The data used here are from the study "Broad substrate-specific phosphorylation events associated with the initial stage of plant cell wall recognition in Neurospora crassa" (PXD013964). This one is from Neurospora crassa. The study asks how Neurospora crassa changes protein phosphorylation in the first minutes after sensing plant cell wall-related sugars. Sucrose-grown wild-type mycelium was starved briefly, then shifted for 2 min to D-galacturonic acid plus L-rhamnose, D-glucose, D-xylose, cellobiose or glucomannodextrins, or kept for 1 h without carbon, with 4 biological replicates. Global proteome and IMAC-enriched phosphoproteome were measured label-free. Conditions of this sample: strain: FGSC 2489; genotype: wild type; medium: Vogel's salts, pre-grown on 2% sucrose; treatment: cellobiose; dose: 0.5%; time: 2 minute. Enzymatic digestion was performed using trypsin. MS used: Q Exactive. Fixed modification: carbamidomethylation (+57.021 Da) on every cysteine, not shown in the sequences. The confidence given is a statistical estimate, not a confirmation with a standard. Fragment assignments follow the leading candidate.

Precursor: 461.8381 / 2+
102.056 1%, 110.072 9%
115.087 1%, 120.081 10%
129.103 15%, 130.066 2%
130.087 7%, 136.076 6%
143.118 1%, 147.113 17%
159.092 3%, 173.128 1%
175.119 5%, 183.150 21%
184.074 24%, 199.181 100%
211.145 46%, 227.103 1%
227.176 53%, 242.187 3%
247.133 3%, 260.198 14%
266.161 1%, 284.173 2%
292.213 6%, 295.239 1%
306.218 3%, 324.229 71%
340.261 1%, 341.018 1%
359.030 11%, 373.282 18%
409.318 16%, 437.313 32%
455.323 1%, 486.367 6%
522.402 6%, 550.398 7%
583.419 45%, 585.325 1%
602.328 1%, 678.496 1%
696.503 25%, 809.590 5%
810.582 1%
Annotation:
| m/z | ion |
|---|---|
| 147.113 | y1+ |
| 260.198 | y2+ |
| 373.282 | y3+ |
| 486.367 | y4+ |
| 583.419 | y5+ |
| 292.213 | y5++ |
| 696.503 | y6+ |
| 809.590 | y7+ |
| 227.176 | b2+ |
| 340.261 | b3+ |
| 437.313 | b4+ |
| 550.398 | b5+ |
| 129.103 | y1-H2O+ |
| 130.087 | y1-NH3+ |
| 242.187 | y2-H2O+ |
| 199.181 | a2+ |
| 409.318 | a4+ |
| 522.402 | a5+ |
| 183.150 | internal-LP-CO |
| 211.145 | internal-LP |
| 324.229 | internal-LLP |
Proposed sequence: LLLPLLLK
Posterior probability: 99%
Molecular formula: C47H87N9O9 | Calculated mass: 921.6627 Da | Precursor error: -1.1 ppm | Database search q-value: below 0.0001 | Protein match: Retinol dehydrogenase 12 (NCU09579, Q7S4M1) | Location: 159-166 | Precursor neutral mass: 921.662 Da